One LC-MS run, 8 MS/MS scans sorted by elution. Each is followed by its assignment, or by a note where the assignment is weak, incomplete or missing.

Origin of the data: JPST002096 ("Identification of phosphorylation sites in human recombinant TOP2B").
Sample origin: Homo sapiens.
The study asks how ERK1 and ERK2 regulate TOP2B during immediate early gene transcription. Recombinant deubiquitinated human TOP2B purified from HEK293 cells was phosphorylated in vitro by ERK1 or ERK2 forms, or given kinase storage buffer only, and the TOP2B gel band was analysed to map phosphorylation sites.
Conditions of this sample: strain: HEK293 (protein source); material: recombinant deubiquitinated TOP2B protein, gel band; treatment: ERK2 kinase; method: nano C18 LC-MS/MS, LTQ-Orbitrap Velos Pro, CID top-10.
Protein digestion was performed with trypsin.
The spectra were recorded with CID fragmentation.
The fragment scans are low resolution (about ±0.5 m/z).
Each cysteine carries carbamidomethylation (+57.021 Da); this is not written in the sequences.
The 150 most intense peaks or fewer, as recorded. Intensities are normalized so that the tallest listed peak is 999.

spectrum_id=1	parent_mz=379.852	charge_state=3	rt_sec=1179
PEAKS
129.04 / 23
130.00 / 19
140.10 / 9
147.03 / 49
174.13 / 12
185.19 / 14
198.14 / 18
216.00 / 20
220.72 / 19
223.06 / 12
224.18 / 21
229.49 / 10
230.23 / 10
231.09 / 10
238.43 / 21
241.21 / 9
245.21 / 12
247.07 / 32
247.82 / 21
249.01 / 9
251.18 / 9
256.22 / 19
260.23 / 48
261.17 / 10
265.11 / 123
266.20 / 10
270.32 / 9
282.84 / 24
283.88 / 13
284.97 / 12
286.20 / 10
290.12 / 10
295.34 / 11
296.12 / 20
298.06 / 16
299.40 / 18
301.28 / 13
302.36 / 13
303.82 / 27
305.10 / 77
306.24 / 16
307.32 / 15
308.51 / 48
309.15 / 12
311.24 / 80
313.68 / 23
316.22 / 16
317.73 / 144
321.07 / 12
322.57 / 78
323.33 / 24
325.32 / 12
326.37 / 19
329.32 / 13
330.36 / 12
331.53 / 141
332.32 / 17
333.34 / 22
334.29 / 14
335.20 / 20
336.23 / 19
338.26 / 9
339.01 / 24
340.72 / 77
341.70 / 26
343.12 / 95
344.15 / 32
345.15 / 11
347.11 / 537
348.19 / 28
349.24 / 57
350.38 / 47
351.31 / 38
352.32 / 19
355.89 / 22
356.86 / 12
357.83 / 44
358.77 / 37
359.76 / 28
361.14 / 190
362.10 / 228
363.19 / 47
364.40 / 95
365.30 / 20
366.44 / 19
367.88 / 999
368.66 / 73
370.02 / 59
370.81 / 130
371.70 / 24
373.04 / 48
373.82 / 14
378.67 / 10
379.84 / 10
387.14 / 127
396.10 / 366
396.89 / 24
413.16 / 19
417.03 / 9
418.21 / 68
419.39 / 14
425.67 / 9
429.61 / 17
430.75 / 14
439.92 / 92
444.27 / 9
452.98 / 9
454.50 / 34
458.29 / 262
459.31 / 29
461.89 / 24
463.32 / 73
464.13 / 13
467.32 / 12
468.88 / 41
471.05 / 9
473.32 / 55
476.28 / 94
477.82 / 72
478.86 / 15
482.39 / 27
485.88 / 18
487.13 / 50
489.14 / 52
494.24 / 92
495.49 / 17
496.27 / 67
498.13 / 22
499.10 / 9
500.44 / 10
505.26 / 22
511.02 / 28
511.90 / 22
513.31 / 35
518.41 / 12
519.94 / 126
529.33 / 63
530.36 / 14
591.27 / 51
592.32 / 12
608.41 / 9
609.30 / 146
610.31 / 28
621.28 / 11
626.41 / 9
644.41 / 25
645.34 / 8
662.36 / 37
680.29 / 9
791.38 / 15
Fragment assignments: no assignments
Sequences that fit: none found
Precursor neutral mass: 1136.534 Da

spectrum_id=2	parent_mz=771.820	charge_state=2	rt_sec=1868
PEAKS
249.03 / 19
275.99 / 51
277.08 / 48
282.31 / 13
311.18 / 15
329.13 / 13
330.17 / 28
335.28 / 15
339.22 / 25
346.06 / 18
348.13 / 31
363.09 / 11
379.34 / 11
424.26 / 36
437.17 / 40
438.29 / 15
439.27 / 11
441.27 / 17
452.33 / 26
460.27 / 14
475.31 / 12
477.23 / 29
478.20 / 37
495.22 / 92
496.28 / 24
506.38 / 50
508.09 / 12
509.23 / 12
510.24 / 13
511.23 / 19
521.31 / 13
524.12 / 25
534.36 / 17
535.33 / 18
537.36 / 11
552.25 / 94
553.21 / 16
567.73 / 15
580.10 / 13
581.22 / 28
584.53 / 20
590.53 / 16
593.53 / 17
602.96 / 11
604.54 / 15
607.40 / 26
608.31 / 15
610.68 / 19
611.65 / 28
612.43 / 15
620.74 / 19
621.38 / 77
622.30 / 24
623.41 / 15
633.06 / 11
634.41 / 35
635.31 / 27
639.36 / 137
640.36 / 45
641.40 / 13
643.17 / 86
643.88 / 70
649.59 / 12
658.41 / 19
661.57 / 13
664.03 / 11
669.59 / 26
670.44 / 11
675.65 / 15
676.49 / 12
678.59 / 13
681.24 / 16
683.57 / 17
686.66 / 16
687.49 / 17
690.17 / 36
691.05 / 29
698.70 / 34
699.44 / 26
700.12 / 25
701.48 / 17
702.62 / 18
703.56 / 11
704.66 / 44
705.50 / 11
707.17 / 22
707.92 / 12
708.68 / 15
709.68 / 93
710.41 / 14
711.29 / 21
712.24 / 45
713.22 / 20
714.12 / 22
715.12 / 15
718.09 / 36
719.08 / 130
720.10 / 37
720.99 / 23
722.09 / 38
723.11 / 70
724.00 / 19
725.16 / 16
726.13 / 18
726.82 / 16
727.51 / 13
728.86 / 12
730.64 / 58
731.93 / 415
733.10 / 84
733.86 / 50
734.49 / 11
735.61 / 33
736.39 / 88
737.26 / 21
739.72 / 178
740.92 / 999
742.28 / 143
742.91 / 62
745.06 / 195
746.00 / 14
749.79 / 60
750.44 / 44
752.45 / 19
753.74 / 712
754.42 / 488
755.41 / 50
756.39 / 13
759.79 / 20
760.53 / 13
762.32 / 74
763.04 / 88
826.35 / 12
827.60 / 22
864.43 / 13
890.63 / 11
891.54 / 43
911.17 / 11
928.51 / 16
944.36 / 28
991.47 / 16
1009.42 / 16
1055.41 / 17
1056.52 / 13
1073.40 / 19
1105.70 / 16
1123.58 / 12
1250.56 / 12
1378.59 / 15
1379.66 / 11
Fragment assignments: no assignments
Sequences that fit: unidentified
Precursor neutral mass: 1541.625 Da

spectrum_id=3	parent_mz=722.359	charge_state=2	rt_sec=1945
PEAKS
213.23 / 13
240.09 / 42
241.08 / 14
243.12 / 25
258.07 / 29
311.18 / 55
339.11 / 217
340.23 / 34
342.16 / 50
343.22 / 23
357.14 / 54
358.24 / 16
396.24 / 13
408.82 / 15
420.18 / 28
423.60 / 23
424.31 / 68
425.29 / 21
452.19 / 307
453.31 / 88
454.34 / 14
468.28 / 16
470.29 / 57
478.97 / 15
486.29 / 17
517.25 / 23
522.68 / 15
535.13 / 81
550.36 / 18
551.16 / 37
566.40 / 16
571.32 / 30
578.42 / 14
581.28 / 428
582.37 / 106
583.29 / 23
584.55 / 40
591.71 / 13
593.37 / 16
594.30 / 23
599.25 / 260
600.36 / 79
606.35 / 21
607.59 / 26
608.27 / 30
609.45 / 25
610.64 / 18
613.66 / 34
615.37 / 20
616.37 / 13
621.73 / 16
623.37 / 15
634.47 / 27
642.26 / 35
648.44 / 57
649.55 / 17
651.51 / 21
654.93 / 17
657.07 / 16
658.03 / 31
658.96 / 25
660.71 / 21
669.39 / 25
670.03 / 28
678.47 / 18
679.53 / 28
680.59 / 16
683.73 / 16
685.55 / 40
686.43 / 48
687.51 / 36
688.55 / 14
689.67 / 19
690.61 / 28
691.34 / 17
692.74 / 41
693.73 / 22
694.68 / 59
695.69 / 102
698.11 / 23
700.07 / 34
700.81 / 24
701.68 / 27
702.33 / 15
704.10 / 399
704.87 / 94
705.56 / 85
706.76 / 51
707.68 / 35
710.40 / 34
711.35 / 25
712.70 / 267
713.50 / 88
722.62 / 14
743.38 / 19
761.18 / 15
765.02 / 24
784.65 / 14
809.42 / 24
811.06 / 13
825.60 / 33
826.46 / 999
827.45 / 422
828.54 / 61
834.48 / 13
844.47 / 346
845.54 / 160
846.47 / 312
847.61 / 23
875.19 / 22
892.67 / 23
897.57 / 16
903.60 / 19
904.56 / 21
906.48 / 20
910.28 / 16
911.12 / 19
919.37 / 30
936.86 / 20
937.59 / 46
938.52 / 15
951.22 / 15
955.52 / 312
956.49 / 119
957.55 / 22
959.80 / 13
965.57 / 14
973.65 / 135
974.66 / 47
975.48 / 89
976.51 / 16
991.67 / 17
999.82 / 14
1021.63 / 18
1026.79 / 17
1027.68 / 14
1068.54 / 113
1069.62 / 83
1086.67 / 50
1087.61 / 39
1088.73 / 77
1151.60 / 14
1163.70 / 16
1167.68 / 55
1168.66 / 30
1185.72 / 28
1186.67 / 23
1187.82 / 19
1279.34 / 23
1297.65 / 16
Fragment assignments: 581.28 [y5-18]; 582.37 [y5-18 iso1]; 599.25 [b5-18 or y5]; 712.70 [p-18^2+]; 809.42 [y7-17]; 826.46 [y7]; 827.45 [y7 iso1]; 844.47 [b7]; 845.54 [b7 iso1]; 937.59 [y8-18]; 955.52 [y8]; 973.65 [b8]; 974.66 [b8 iso1]; 1167.68 [b10]; 1168.66 [b10 iso1]
Sequences that fit:
#1 SRM[Oxidation]PEAREPPEK selected as M+1 95%
Modified residues: oxidation on M3; Calculated monoisotopic mass: 1441.6984 Da; Matched intensity: 41%; Organism: Homo sapiens; Precursor neutral mass: 1442.703 Da (M+1 peak)

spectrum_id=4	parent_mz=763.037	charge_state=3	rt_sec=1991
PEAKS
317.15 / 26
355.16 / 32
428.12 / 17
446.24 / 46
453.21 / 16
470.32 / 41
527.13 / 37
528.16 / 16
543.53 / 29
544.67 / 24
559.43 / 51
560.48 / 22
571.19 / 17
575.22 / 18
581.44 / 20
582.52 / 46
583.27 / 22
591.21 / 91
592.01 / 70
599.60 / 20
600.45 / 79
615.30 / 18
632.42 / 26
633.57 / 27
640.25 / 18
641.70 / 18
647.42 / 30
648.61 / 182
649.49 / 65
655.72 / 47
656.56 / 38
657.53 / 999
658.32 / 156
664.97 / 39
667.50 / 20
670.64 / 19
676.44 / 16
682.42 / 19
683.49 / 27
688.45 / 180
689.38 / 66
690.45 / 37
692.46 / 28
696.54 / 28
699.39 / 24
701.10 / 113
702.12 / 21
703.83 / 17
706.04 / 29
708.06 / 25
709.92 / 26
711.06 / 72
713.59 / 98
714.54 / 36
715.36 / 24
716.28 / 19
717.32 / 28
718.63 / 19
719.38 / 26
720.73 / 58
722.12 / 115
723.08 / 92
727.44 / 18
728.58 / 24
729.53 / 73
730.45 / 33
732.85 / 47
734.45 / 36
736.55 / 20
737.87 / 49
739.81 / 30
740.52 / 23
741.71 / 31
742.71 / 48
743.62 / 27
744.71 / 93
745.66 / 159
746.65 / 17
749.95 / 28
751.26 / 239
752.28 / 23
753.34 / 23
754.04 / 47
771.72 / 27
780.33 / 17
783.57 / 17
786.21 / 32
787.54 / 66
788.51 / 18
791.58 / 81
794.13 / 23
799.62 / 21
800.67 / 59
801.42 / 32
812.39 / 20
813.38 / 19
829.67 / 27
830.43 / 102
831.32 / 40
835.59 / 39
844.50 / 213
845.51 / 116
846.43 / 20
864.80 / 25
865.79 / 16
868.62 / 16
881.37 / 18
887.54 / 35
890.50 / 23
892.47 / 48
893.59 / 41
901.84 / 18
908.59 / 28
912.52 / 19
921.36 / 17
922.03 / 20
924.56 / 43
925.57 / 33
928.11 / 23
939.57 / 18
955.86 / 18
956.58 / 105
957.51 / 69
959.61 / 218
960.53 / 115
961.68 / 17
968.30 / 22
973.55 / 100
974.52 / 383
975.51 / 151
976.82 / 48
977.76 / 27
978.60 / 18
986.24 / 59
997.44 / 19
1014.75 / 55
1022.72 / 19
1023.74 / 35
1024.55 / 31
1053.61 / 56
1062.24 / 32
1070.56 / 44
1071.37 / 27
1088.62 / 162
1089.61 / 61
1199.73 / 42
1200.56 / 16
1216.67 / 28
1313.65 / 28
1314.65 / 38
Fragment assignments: 446.24 [y4]; 559.43 [y5]; 560.48 [y5 iso1]; 648.61 [y12-18^2+]; 657.53 [y12^2+]; 688.45 [y6]; 689.38 [y6 iso1]; 701.10 [y13^2+]; 713.59 [b13-18^2+]; 751.26 [b14^2+]; 787.54 [y7]; 788.51 [y7 iso1]; 791.58 [b15-18^2+]; 830.43 [b7]; 831.32 [b7 iso1]; 844.50 [y8]; 845.51 [y8 iso1]; 887.54 [b8]; 956.58 [b9-18]; 959.61 [y9]; 960.53 [y9 iso1]; 974.52 [b9]; 975.51 [b9 iso1]; 1088.62 [y10]; 1089.61 [y10 iso1]; 1216.67 [y11]; 1313.65 [y12]
Sequences that fit:
#1 IKNEN[Deamidated]TEGSPQEDGVELEGLK 60%
#2 IKN[Deamidated]ENTEGSPQEDGVELEGLK 35%
Too few site-determining ions to place the modification firmly.
Organism: Homo sapiens; Precursor neutral mass: 2286.089 Da

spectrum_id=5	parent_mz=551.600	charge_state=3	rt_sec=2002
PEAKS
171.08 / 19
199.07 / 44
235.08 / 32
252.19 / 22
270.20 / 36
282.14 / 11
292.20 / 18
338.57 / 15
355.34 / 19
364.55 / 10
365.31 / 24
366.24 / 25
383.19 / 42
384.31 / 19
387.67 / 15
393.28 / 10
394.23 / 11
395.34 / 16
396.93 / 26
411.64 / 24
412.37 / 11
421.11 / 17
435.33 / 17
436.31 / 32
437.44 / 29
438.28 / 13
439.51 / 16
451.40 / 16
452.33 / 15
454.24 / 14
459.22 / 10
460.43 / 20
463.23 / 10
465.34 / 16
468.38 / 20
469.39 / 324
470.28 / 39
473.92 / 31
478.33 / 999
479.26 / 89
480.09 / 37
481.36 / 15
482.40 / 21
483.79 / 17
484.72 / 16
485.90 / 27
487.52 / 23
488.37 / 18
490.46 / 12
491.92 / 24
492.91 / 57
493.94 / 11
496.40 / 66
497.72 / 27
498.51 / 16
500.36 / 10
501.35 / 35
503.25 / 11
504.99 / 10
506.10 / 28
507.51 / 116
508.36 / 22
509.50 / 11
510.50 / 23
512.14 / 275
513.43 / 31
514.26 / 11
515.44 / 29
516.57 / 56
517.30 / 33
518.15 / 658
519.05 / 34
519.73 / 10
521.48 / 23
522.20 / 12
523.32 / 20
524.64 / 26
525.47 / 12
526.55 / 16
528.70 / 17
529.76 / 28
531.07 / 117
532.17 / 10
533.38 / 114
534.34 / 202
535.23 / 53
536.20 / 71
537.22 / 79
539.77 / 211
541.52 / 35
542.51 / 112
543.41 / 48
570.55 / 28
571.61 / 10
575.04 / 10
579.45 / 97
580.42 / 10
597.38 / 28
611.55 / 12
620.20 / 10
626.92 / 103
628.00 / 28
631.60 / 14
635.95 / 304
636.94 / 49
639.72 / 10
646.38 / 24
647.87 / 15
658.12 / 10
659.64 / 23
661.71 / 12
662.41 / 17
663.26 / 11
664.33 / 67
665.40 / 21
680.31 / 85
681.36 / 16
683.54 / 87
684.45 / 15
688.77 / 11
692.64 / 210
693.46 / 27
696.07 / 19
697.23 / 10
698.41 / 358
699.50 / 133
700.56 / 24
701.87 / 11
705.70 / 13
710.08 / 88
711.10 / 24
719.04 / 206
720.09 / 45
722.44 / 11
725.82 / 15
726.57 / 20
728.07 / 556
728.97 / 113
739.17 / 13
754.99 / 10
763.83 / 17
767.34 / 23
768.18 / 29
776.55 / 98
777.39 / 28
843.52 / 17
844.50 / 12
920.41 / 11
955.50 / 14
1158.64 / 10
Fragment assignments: 199.07 [b2]; 235.08 [y2]; 252.19 [b3-18]; 270.20 [b3]; 365.31 [b4-18]; 383.19 [b4]; 469.39 [y7-18^2+]; 478.33 [y7^2+]; 496.40 [b5]; 507.51 [b13^3+]; 518.15 [y13^3+]; 579.45 [y9^2+]; 626.92 [y10-18^2+]; 635.95 [y10^2+]; 664.33 [y5]; 665.40 [y5 iso1]; 680.31 [b7-18]; 681.36 [b7-18 iso1]; 683.54 [y11-18^2+]; 692.64 [y11^2+]; 698.41 [b7]; 699.50 [b7 iso1]; 710.08 [b12^2+]; 719.04 [y12-18^2+]; 728.07 [y12^2+]; 776.55 [y13^2+]
Sequences that fit:
#1 TPALISDYKEYHTD 99%
Modified residues: none; Calculated monoisotopic mass: 1651.7730 Da; Matched intensity: 57%; Organism: Homo sapiens; Precursor neutral mass: 1651.778 Da

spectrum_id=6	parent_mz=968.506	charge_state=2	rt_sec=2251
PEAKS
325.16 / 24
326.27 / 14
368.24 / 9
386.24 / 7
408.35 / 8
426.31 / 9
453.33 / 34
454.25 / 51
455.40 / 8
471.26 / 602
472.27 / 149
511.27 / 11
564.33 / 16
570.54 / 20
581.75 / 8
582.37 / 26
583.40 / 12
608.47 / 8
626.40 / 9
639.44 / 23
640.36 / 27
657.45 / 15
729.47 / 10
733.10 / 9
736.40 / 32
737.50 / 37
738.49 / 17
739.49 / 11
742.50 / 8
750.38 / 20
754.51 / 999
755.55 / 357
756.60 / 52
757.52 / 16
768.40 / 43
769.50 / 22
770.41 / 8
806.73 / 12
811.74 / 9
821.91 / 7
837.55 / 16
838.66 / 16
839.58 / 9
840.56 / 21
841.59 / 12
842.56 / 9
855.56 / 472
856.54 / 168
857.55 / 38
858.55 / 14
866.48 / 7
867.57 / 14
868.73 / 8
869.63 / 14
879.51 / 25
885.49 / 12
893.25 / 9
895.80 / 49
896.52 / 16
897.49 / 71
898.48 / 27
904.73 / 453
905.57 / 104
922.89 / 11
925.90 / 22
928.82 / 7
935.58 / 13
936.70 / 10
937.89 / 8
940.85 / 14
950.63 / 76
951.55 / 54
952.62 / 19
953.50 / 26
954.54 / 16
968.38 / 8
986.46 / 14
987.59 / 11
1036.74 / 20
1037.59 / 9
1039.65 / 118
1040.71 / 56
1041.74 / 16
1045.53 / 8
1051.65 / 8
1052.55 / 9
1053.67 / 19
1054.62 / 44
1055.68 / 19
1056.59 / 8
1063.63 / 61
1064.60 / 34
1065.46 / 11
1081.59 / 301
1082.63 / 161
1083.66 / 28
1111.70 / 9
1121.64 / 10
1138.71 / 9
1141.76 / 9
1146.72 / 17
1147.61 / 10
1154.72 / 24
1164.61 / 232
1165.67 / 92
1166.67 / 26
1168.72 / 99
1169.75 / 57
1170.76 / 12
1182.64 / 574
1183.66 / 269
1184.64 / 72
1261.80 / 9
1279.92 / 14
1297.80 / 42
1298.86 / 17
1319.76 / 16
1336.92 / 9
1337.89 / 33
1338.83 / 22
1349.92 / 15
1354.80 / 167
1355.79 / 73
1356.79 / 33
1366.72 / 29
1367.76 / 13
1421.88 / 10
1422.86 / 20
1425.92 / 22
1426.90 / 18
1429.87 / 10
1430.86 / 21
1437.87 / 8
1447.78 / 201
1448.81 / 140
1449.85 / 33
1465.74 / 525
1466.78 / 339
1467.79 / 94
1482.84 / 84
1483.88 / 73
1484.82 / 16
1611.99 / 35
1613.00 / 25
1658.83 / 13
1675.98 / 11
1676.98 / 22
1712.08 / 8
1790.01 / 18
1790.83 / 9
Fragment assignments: 325.16 [b4]; 453.33 [y4-18]; 454.25 [b5]; 455.40 [b5 iso1]; 471.26 [y4]; 472.27 [y4 iso1]; 582.37 [b7]; 583.40 [b7 iso1]; 736.40 [y7-18]; 737.50 [y7-17]; 738.49 [y7-17 iso1]; 754.51 [y7]; 755.55 [y7 iso1]; 768.40 [b9]; 769.50 [b9 iso1]; 855.56 [y8]; 856.54 [y8 iso1]; 879.51 [b10-18]; 897.49 [b10]; 898.48 [b10 iso1]; 904.73 [y18^2+]; 950.63 [y9-18]; 1039.65 [y10]; 1040.71 [y10 iso1]; 1063.63 [b12-18]; 1064.60 [b12-18 iso1]; 1081.59 [b12]; 1082.63 [b12 iso1]; 1164.61 [b13-18]; 1165.67 [b13-18 iso1]; 1168.72 [y11]; 1169.75 [y11 iso1]; 1182.64 [b13]; 1183.66 [b13 iso1]; 1297.80 [y12]; 1298.86 [y12 iso1]; 1354.80 [y13]; 1355.79 [y13 iso1]; 1366.72 [b15]; 1367.76 [b15 iso1]; 1425.92 [y14]; 1426.90 [y14 iso1]; 1447.78 [b16-18]; 1448.81 [b16-18 iso1]; 1465.74 [b16]; 1466.78 [b16 iso1]; 1482.84 [y15]; 1483.88 [y15 iso1]; 1611.99 [y16]; 1613.00 [y16 iso1]
Sequences that fit:
#1 GAPVEGAGEEALTPSVPINK 99%
Modified residues: none; Calculated monoisotopic mass: 1934.9949 Da; Matched intensity: 81%; Organism: Homo sapiens; Precursor neutral mass: 1934.997 Da

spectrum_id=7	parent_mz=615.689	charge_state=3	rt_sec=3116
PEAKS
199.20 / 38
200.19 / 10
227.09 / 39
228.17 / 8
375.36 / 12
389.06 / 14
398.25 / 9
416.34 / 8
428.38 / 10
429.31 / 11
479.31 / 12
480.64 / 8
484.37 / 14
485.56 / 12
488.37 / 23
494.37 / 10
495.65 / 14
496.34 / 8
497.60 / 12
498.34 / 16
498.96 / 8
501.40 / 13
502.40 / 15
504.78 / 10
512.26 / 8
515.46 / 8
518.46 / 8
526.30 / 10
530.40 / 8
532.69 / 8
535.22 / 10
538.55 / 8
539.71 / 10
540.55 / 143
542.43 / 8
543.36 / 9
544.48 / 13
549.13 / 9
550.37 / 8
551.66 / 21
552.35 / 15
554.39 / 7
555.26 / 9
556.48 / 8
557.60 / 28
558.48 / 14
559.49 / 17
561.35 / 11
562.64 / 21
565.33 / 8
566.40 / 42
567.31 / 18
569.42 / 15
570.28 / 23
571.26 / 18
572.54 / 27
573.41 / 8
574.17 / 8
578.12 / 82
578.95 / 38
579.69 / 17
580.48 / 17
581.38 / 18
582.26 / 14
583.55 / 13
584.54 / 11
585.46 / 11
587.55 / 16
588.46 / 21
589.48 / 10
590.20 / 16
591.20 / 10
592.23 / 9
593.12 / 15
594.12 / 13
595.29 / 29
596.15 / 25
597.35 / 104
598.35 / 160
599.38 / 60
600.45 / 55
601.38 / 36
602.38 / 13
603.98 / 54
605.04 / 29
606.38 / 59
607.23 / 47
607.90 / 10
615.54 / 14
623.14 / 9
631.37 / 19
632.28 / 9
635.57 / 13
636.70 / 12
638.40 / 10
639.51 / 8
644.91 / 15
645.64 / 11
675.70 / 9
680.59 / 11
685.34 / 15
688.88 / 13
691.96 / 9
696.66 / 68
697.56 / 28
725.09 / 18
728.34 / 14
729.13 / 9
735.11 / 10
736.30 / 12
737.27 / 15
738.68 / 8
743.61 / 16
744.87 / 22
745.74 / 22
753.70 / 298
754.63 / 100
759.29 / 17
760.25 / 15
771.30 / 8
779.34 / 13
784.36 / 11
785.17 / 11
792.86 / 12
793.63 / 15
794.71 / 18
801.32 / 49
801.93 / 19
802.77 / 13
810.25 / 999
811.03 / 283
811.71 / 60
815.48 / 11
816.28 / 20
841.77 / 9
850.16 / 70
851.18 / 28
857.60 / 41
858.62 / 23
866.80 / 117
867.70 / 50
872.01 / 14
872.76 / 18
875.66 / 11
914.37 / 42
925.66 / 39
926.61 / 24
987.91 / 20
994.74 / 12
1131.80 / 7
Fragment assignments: 199.20 [a2]; 227.09 [b2]; 540.55 [y13^3+]; 566.40 [y9^2+]; 578.12 [y14^3+]; 753.70 [y12^2+]; 810.25 [y13^2+]; 850.16 [b14^2+]; 866.80 [y14^2+]
Sequences that fit:
#1 LLINFIHHNWPSLLK 99%
Modified residues: none; Calculated monoisotopic mass: 1844.0461 Da; Matched intensity: 38%; Organism: Homo sapiens; Precursor neutral mass: 1844.045 Da

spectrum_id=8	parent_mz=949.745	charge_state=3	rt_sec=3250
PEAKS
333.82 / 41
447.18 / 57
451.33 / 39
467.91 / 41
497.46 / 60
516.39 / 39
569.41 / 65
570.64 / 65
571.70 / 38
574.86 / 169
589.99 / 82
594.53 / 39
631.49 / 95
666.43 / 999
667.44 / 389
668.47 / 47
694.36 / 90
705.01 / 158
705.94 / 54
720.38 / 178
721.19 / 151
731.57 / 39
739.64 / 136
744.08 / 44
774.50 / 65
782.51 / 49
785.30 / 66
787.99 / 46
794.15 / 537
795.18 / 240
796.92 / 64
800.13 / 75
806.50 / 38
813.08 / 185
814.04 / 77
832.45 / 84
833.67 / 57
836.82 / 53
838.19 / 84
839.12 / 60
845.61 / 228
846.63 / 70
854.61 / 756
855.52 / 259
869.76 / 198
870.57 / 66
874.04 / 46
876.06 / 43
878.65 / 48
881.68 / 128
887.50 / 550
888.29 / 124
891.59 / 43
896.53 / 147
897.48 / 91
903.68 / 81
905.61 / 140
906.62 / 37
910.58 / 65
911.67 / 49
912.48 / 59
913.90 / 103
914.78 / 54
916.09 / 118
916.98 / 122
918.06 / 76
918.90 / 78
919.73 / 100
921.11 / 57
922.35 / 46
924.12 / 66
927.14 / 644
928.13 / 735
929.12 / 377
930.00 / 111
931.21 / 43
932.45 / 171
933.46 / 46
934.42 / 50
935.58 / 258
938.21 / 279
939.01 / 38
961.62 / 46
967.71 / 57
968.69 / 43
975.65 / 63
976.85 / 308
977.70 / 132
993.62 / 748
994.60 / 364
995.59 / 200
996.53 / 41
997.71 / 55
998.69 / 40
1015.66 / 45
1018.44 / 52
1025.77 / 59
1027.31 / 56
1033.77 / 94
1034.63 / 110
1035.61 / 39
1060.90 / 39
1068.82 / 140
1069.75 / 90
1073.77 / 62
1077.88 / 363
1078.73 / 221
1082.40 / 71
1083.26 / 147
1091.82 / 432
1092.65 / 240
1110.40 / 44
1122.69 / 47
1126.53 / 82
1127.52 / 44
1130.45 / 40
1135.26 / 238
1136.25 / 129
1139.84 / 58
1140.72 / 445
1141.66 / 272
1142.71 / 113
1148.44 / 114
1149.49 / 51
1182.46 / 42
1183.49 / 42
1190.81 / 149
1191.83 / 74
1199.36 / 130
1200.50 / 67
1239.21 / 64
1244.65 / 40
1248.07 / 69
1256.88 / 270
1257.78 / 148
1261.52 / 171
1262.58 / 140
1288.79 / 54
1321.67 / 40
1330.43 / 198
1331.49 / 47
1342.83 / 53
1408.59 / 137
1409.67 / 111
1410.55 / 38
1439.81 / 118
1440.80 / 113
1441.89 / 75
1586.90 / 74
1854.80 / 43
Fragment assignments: 333.82 [y6^2+]; 451.33 [b4]; 569.41 [y5]; 631.49 [b11^2+]; 666.43 [y6]; 667.44 [y6 iso1]; 694.36 [b6]; 705.01 [b12^2+]; 720.38 [y13^2+]; 794.15 [y14^2+]; 796.92 [b14^2+]; 845.61 [b15-18^2+]; 854.61 [b15^2+]; 896.53 [y8]; 897.48 [y8 iso1]; 927.14 [y16^2+]; 928.13 [b16^2+]; 975.65 [y9-18]; 976.85 [y17^2+ or b17^2+]; 993.62 [y9]; 994.60 [y9 iso1]; 1077.88 [y19^2+]; 1091.82 [b19^2+]; 1122.69 [y10-18]; 1130.45 [b10-18]; 1135.26 [y20^2+]; 1140.72 [y10]; 1141.66 [y10 iso1]; 1148.44 [b10]; 1149.49 [b10 iso1]; 1199.36 [y21^2+]; 1256.88 [y22^2+]; 1261.52 [b11]; 1262.58 [b11 iso1]; 1330.43 [y23^2+]; 1342.83 [y12]; 1408.59 [b12]; 1409.67 [b12 iso1]; 1439.81 [y13]; 1440.80 [y13 iso1]; 1586.90 [y14]; 1854.80 [b16]
Sequences that fit:
#1 TSFDQDSDVDIFPSDFPTEPPSLPR, carrying a calcium ion in place of two protons (+37.947 Da) at an undetermined site 90%
Organism: Homo sapiens; Precursor neutral mass: 2846.213 Da